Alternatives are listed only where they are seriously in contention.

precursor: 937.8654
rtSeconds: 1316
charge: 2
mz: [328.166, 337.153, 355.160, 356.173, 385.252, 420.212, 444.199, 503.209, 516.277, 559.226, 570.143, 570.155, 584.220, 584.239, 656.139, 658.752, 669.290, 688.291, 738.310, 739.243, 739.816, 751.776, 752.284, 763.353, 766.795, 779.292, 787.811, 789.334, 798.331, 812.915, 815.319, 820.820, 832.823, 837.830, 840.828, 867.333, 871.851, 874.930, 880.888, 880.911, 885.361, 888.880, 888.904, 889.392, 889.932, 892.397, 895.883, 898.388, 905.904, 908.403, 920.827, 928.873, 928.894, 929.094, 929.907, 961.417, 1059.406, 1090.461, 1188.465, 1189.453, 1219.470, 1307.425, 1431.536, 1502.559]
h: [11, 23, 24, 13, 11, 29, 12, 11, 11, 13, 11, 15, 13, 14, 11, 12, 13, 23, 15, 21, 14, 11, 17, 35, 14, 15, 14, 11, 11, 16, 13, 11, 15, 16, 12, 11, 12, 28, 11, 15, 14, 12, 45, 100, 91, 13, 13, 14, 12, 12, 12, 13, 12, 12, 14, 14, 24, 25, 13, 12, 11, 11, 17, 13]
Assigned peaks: 420.21 y4 | 763.35 y7 +DDL | 892.40 y8 +E | 1059.41 y9 +S[Phospho] | 1188.47 y10 +E | 658.75 y11++ +Q | 1431.54 y12 +D | 1502.56 y13 +A | 751.78 y13++ | 837.83 y15++ +TA | 559.23 b6 | 516.28 y5-NH3 | 961.42 y9-H3PO4 | 1090.46 y10-H3PO4 | 738.31 y14-H3PO4++ | 355.16 b4-H2O | 669.29 b7-H2O | 798.33 b8-H2O | 885.36 b9-H3PO4 | 888.88 parent-H3PO4++ | 928.87 parent-H2O++ | 752.28 y13++ isotope
Rank 1: EATAADQES[Phospho]EDDLSASR (0.99)
Molecular formula: C69H112N21O38P; Error: -2.8 ppm; Share of listed intensity explained: 32%; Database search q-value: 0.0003; Protein: FERM, ARHGEF and pleckstrin domain-containing protein 1 (FARP1, Q9Y4F1); Residues: 881-897; Peptide ends: one end was not made by the enzyme; Stretches of unproven order: E1-A2, T3-A4, D11-L13, S14-R17

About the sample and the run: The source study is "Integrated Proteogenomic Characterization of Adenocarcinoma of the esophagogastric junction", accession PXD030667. The origin of the sample is Homo sapiens. The proteins had been digested by trypsin. The spectra were recorded on autoflex.